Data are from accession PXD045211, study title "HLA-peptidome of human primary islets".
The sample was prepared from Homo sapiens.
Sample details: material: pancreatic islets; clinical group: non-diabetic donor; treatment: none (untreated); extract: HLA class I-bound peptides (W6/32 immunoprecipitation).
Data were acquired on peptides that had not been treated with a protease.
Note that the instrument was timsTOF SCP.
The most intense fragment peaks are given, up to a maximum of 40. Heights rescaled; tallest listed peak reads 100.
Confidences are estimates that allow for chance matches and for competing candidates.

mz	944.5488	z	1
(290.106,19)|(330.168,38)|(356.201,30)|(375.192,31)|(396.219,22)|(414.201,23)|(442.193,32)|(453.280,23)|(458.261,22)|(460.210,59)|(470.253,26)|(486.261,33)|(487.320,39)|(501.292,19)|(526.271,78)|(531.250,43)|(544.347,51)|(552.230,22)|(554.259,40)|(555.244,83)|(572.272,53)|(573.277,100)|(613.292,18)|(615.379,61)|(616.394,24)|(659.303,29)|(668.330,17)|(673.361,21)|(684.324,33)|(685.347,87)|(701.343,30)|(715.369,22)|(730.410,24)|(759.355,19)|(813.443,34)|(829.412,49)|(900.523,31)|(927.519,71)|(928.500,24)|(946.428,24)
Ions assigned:
  487.320 y4
  544.347 y5
  615.379 y6
  730.410 y7
  330.168 b3
  572.272 b6
  685.347 b7
  813.443 b8
  554.259 b6-H2O
  555.244 b6-NH3
  668.330 b7-NH3
  927.519 parent-NH3
Call: TLDAGNIKL (near certain)
Formula: C41H73N11O14
Calculated mass: 943.5338 Da
Mass error: +8.1 ppm
Bond coverage: 7 of 8
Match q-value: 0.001
Source protein: Pre-mRNA-processing factor 40 homolog A (PRPF40A, O75400)
Neutral mass: 943.542 Da
Order taken from the database: T1-L2